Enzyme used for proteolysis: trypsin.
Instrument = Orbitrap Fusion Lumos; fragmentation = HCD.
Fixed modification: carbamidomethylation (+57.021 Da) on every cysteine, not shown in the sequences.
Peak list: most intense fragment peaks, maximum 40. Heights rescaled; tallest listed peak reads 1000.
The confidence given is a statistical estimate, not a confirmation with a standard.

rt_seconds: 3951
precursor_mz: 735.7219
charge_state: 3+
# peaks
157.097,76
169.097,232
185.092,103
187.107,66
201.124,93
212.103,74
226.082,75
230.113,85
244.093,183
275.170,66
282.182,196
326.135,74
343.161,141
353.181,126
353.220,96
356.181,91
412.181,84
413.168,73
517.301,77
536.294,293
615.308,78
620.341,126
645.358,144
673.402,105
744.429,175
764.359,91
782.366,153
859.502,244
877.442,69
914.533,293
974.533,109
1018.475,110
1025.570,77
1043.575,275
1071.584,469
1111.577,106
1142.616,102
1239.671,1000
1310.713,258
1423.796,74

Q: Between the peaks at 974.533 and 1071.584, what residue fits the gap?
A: The gap is 97.051, which matches proline (P), residue mass 97.053.

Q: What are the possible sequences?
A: QDVSPSPALAPAPDSVEQLRK
Confidence in the match: 0.99

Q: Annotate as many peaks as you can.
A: y(5) at 673.40 | y(7) at 859.50 | y(8) at 974.53 | y(9) at 1071.58 | y(9)^2+ at 536.29 | y(10) at 1142.62 | y(11) at 1239.67 | y(11)^2+ at 620.34 | y(12) at 1310.71 | y(13) at 1423.80 | b(2) at 244.09 | b(3) at 343.16 | b(8) at 782.37 | b(2)-18 at 226.08 | b(3)-17 at 326.14 | b(4)-18 at 412.18 | b(4)-17 at 413.17 | b(8)-18 at 764.36 | b(9)-18 at 877.44 | int. SP-28 at 157.10 | int. PA at 169.10 | int. SP at 185.09 | int. VS at 187.11 | int. PAL at 282.18 | int. PSPA at 353.18 | int. PALA at 353.22

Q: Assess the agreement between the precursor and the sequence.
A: The calculated m/z comes out at 735.7218, for an error of +0.1 ppm.

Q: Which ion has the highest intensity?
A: m/z 1239.671 is assigned as y(11), that is, the last 11 residues (PAPDSVEQLRK), charge 1+.

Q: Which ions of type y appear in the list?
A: y5, y7, y8, y9, y10, y11, y12 and y13.

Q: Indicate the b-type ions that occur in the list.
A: b2, b3 and b8.